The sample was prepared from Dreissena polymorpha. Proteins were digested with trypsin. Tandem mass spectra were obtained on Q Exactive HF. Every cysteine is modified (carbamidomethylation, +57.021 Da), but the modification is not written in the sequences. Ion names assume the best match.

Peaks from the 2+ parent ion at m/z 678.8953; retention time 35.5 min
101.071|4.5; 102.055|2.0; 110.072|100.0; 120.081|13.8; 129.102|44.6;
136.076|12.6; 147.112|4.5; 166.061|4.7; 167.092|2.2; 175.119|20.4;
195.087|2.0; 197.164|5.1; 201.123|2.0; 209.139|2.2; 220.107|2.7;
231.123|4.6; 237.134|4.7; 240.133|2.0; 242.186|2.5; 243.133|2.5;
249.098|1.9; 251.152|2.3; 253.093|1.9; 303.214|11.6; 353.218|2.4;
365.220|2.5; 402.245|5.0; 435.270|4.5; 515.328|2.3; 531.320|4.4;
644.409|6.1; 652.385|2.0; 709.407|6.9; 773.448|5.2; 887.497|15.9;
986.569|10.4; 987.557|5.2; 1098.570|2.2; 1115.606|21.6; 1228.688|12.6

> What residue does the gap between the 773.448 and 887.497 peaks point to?
A residue mass of 114.043, that of asparagine (N), matches the observed gap of 114.049.

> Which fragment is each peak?
175.119 = y1, 303.214 = y2, 531.320 = y4, 644.409 = y5, 773.448 = y6, 887.497 = y7, 986.569 = y8, 1115.606 = y9, 1228.688 = y10, 242.186 = b2, 1098.570 = y9-17, 353.218 = b3-18, 102.055 = E immonium

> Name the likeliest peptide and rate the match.
KLEVNELVEKR (confident, 99%)

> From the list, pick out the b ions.
b2.

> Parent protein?
Uncharacterized protein (DPMN_184433, A0A9D4I7D7), residues 212 to 222; number of other genes with the same peptide: 2.

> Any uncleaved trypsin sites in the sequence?
The peptide has 2, after K1 and K10.

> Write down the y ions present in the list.
y1, y2, y4, y5, y6, y7, y8, y9 and y10.